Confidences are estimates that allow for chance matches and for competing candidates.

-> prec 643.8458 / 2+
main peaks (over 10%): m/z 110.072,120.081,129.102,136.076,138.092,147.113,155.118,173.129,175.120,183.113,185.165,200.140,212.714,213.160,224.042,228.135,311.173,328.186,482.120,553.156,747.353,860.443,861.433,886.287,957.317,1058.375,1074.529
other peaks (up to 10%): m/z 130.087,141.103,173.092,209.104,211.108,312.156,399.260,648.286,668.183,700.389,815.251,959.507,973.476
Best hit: VLDVIVNEEEK
ID confidence: almost certain, 99%
Next best: none
Formula: C56H95N13O21; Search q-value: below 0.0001; From protein: Transcription termination/antitermination protein NusA (nusA, P32727); Protein positions: 292-302; Protein's organism: Bacillus subtilis; Neutral mass: 1285.677 Da; Order taken from the database: V1-L2, N7-E10
Marked peaks: a2 (185.165), b3 (328.186), y9 (1074.529), b2 (213.160), y1-H2O (129.102), y7 (860.443), y6 (747.353), y1 (147.113), y5 (648.286), y8 (959.507), y1-NH3 (130.087)

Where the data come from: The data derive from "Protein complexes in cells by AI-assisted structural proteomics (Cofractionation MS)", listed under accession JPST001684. Source species: Bacillus subtilis subsp. subtilis str. 168. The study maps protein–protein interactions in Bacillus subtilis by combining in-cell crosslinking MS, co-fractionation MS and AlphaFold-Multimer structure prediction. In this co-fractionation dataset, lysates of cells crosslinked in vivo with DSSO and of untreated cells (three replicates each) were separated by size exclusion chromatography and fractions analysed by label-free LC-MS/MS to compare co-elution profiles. Enzymatic digestion was performed using trypsin. Note that the instrument was Q Exactive.